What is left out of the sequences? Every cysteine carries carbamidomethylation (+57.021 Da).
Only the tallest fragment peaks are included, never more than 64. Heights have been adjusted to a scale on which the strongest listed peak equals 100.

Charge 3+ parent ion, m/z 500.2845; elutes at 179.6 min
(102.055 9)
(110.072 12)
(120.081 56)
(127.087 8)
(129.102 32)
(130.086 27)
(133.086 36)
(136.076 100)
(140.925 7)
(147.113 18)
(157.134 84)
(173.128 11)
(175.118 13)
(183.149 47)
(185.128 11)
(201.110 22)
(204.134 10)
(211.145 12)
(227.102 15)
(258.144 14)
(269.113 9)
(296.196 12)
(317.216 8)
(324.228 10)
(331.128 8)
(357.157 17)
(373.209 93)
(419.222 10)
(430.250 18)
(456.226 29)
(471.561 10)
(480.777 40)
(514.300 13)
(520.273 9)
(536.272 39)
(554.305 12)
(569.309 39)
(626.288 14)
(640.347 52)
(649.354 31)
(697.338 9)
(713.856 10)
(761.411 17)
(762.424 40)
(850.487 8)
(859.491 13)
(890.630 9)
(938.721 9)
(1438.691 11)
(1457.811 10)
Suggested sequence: CPVVLAPLLYPEK
Reliability: 99%
Next best: none close
PTMs: only the fixed ones; Formula: C71H115N15O18S; Theoretical neutral mass: 1497.8265 Da; Precursor error: +3.4 ppm; Share of listed intensity explained: 63%; Bond coverage: 8 of 12; Organism: Homo sapiens; Observed mass: 1497.832 Da
Assignments:
147.113 → y1
373.209 → y3
536.272 → y4
649.354 → y5
859.491 → y7
430.250 → y7(2+)
357.157 → b3
456.226 → b4
569.309 → b5
640.347 → b6
850.487 → b8
129.102 → y1-H2O
130.086 → y1-NH3
258.144 → y2-H2O
157.134 → int LA-CO
183.149 → int PL-CO
185.128 → int LA
211.145 → int PL
227.102 → int PE
296.196 → int PVV
324.228 → int PLL
102.055 → E immonium
136.076 → Y immonium

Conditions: Sampled organism(s): Homo sapiens. Recorded for this sample: material: colorectal tissue, microdissected cells (FFPE); clinical group: normal mucosa. Peptides were produced with trypsin as the protease. Fragmentation = HCD.